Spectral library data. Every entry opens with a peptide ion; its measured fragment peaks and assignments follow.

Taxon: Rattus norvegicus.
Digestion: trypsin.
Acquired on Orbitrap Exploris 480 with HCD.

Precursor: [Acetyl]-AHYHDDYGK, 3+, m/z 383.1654
1. 110.071 <100> "H immonium"
2. 114.055 <9> "b1"
3. 129.102 <79> "y1-H2O"
4. 130.086 <22> "y1-NH3"
5. 136.076 <41> "Y immonium"
6. 143.118 <19>
7. 147.113 <18> "y1"
8. 157.098 <6>
9. 171.114 <5>
10. 173.129 <8>
11. 175.119 <18>
12. 186.124 <7> "y2-H2O"
13. 204.135 <23> "y2"
14. 205.600 <18>
15. 219.598 <6>
16. 241.119 <4>
17. 251.114 <15> "b2"
18. 262.124 <35>
19. 273.134 <10>
20. 276.122 <11> "b4²⁺"
21. 277.115 <5>
22. 288.205 <4>
23. 290.160 <5>
24. 298.657 <56>
25. 301.130 <17>
26. 308.172 <8>
27. 311.642 <5>
28. 312.178 <6>
29. 326.643 <6>
30. 326.694 <10>
31. 333.635 <11> "b5²⁺"
32. 334.624 <16>
33. 345.483 <32> "y8³⁺"
34. 348.191 <5>
35. 366.190 <4>
36. 367.188 <25>
37. 367.664 <9>
38. 369.162 <4>
39. 377.164 <6> "p-H2O³⁺"
40. 391.149 <35> "b6²⁺"
41. 402.162 <4>
42. 414.177 <6> "b3"
43. 416.159 <5> "internal-YHD"
44. 420.182 <4>
45. 425.262 <25>
46. 442.202 <5>
47. 449.189 <6> "y7²⁺"
48. 451.211 <8>
49. 458.678 <9>
50. 459.250 <23>
51. 459.718 <15>
52. 482.224 <6> "y4"
53. 496.189 <5>
54. 501.193 <5> "b8²⁺"
55. 509.254 <4>
56. 517.720 <9> "y8²⁺"
57. 531.186 <5> "internal-YHDD"
58. 596.306 <24>
59. 597.245 <11>
60. 598.256 <4>
61. 666.263 <5> "b5"
62. 668.248 <7>
63. 734.320 <6>
64. 781.288 <14> "b6"
Posterior probability: 0.99

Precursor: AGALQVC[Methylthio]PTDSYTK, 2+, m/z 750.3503
1. 110.071 <19>
2. 120.081 <12>
3. 129.066 <9> "b2"
4. 129.102 <16> "y1-H2O"
5. 136.075 <10> "Y immonium"
6. 147.112 <13> "y1"
7. 155.081 <15>
8. 157.133 <5>
9. 175.119 <12>
10. 183.149 <6>
11. 185.164 <13>
12. 200.103 <50> "b3"
13. 200.140 <6> "internal-QV-CO"
14. 213.159 <5>
15. 228.134 <7> "internal-QV"
16. 242.150 <28> "internal-LQ"
17. 248.160 <6> "y2"
18. 285.192 <26> "a4"
19. 311.135 <11>
20. 313.187 <29> "b4"
21. 328.162 <5>
22. 330.213 <6>
23. 341.219 <8> "internal-LQV"
24. 369.225 <12>
25. 390.172 <6>
26. 406.197 <5> "y7²⁺"
27. 410.202 <12>
28. 411.221 <6> "y3"
29. 412.255 <5> "internal-ALQV"
30. 413.251 <5> "a5"
31. 424.222 <6> "b5-NH3"
32. 441.245 <13> "b5"
33. 488.222 <8>
34. 498.258 <12> "y4"
35. 540.313 <12> "b6"
36. 545.234 <5>
37. 585.252 <10> "y10-H2O²⁺"
38. 603.283 <5>
39. 613.287 <8> "y5"
40. 628.317 <8>
41. 661.412 <10>
42. 686.364 <7>
43. 687.328 <5>
44. 717.897 <11>
45. 732.359 <5>
46. 733.319 <5>
47. 740.851 <7>
48. 741.349 <8> "p-H2O²⁺"
49. 811.383 <54> "y7"
50. 837.370 <11>
51. 840.338 <9>
52. 912.447 <6>
53. 942.380 <6>
54. 960.379 <100> "y8"
55. 987.442 <6>
56. 1059.448 <72> "y9"
57. 1090.465 <8>
58. 1111.604 <10>
59. 1158.504 <9>
60. 1169.511 <6>
61. 1170.480 <28> "y10-NH3"
62. 1187.507 <33> "y10"
63. 1225.616 <7>
64. 1286.589 <6>
Posterior probability: 0.99